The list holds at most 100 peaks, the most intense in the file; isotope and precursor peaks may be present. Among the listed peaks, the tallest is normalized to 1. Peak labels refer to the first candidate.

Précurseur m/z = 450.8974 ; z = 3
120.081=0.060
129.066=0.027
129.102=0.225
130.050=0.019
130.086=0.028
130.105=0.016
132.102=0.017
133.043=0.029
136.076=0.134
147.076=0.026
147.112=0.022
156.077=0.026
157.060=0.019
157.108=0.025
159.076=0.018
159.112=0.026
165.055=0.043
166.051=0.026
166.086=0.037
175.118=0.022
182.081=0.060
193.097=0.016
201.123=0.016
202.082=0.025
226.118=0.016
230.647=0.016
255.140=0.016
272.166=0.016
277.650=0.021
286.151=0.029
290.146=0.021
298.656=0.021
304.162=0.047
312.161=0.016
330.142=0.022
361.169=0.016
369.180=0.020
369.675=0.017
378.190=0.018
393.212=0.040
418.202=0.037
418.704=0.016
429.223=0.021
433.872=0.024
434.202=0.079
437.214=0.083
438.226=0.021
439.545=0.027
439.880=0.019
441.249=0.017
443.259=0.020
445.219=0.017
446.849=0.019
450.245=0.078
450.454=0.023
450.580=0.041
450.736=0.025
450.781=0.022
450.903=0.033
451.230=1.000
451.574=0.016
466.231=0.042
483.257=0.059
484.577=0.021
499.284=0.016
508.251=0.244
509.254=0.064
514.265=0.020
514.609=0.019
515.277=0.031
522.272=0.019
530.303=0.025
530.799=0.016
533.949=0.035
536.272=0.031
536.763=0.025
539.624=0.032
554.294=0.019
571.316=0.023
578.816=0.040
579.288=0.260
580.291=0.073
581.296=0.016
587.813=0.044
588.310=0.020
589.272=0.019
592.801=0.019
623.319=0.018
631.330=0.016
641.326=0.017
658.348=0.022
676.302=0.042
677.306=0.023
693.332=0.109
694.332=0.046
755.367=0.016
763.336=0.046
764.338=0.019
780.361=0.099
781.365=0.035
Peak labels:
* 166.086 = y1
* 437.214 = y3
* 508.251 = y4
* 579.288 = y5
* 290.146 = y5^2
* 693.332 = y6
* 780.361 = y7
* 129.102 = b2^2
* 443.259 = b4
* 571.316 = b5
* 658.348 = b6
* 676.302 = y6-NH3
* 763.336 = y7-NH3
* 554.294 = b5-NH3
* 277.650 = b5-NH3^2
* 641.326 = b6-NH3
* 755.367 = b7-NH3
* 378.190 = b7-NH3^2
* 445.219 = precursor-NH3^3
* 202.082 = internal SN
* 330.142 = internal QSN
* 120.081 = imm F
* 509.254 = y4 M+1
* 580.291 = y5 M+1
* 581.296 = y5 M+2
* 677.306 = y6-NH3 M+1
* 694.332 = y6 M+1
* 764.338 = y7-NH3 M+1
* 781.365 = y7 M+1
Best candidate: KKDAQSNAARDF, probability 99%
Chemical formula: C56H91N19O20 | Calculated mass: 1349.6688 Da | Mass error: +1.2 ppm | Share of listed intensity explained: 37% | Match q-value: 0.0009 | Taxon: Homo sapiens

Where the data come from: The sample was taken from Homo sapiens. Anti-HA immunoprecipitation from HEK 293T cells; S-trap digestion with chymotrypsin, reduction and alkylation, Oasis HLB cleanup; nanoAcquity nanoLC on Q Exactive Plus, DDA Top10; Proteome Discoverer search for arginine methylation. Conditions of this sample: strain: HEK 293T; extract: chymotrypsin digest. The enzyme used for digestion was chymotrypsin. Fragmented using HCD.